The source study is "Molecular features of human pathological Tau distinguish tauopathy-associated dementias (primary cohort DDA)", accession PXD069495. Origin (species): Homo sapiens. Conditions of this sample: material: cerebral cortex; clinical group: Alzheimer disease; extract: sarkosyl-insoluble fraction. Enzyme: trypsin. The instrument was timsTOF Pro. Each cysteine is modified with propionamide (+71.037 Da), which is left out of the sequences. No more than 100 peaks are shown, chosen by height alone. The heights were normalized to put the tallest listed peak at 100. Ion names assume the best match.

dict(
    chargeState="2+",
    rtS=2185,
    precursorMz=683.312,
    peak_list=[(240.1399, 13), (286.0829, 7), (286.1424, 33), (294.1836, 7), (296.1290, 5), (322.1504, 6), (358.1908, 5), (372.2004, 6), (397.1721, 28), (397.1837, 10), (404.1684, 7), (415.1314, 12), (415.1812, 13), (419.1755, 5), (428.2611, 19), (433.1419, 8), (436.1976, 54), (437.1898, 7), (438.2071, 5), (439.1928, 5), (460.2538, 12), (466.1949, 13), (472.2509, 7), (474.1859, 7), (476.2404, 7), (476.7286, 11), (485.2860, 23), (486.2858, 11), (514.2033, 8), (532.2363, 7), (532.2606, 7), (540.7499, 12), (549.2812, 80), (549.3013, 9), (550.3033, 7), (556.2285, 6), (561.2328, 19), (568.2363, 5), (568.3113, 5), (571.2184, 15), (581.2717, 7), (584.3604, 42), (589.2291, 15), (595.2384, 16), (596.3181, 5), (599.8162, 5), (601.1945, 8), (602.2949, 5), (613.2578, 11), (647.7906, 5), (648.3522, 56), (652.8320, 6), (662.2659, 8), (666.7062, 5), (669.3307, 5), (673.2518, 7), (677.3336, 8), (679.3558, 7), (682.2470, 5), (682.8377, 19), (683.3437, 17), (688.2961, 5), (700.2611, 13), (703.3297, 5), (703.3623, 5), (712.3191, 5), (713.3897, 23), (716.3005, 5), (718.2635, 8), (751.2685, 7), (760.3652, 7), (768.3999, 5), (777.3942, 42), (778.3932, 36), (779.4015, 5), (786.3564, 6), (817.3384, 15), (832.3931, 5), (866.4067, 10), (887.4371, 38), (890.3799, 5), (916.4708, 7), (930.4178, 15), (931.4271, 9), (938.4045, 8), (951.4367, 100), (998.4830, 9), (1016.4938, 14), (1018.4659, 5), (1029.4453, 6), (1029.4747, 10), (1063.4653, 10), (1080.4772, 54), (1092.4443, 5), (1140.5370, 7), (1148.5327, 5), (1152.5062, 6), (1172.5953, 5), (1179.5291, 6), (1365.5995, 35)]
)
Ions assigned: 286.1424 [b3] | 322.1504 [y2] | 372.2004 [y3-CH4SO] | 397.1721 [b4-H2O] | 415.1812 [b4] | 419.1755 [y3-NH3] | 436.1976 [y3] | 485.2860 [y4-CH4SO] | 486.2858 [y4-CH4SO isotope] | 532.2363 [y8-NH3++] | 532.2606 [y4-NH3] | 540.7499 [y8++] | 549.2812 [y4] | 561.2328 [a5] | 571.2184 [b5-H2O] | 581.2717 [y9-H2O++] | 589.2291 [b5] | 648.3522 [y5] | 700.2611 [b6-H2O] | 713.3897 [y6-CH4SO] | 718.2635 [b6] | 760.3652 [y6-NH3] | 777.3942 [y6] | 778.3932 [y6 isotope] | 779.4015 [y6 2nd isotope] | 817.3384 [b7] | 887.4371 [y7-CH4SO] | 930.4178 [b8] | 931.4271 [b8 isotope] | 951.4367 [y7] | 1063.4653 [y8-NH3] | 1080.4772 [y8] | 1179.5291 [y9]
Assignment: EGVECEVINM(ox)R (0.99)
Formula: C54H92N16O21S2 | Monoisotopic mass: 1364.6064 Da | Matched intensity: 58% | Backbone bonds with an ion: 8 of 10 | Species: Homo sapiens | Order taken from the database: E1-G2, M10-R11